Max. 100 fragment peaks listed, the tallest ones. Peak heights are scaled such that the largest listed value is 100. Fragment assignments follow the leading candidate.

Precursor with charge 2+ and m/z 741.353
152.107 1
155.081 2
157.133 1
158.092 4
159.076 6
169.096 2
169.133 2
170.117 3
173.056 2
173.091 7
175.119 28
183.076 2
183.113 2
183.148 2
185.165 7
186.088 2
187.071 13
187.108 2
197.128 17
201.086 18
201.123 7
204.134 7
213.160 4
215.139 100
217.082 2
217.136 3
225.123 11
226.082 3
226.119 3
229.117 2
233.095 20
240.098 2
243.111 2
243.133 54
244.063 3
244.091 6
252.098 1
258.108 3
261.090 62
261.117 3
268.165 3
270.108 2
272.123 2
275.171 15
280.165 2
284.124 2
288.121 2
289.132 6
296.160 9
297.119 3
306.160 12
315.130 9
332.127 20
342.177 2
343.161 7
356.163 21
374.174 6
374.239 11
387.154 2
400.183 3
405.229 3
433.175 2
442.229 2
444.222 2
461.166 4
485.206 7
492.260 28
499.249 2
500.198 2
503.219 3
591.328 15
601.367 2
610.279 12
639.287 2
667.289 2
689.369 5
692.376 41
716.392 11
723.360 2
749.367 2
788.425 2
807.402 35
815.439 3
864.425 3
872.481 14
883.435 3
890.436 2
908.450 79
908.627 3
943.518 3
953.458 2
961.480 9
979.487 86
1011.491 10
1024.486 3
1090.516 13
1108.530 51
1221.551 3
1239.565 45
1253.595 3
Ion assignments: 155.081 (int AT-H2O); 158.092 (y1-NH3); 169.096 (int VS-H2O); 173.091 (int AT); 175.119 (y1); 183.076 (int EA-H2O); 183.113 (int TV-H2O); 187.108 (int VS); 201.086 (int EA); 201.123 (int TV); 215.139 (a2); 217.082 (int TD); 225.123 (b2-H2O); 233.095 (int ME-CO); 243.133 (b2); 261.090 (int ME); 270.108 (int ATD-H2O); 288.121 (int ATD); 289.132 (y2-NH3); 306.160 (y2); 332.127 (int MEA); 356.163 (b3-H2O); 374.174 (b3); 405.229 (y3); 433.175 (int MEAT); 485.206 (b4-H2O); 492.260 (y4); 503.219 (b4); 591.328 (y5); 692.376 (y6); 807.402 (y7); 890.436 (y8-H2O); 908.450 (y8); 961.480 (y9-H2O); 979.487 (y9); 1090.516 (y10-H2O); 1108.530 (y10); 1221.551 (y11-H2O); 1239.565 (y11)
Peptide candidates:
* EIMEATDTVSVMR 99%
Modifications: none
Chemical formula: C60H104N16O23S2
Backbone bonds with an ion: 11 of 12
Protein: Sugar ABC transporter, ATP-binding protein (SPO0378, Q5LXG3)
Taxon: Ruegeria pomeroyi
Neutral mass: 1480.691 Da
Stretches of unproven order: E1-I2

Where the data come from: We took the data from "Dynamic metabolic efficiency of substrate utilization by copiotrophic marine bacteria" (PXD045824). Species in the dataset: Alteromonas macleodii and Ruegeria pomeroyi DSS-3. The sample: strain: DSS-3; material: cells; medium: acetate. Protease: trypsin. The spectra were recorded on Orbitrap Fusion.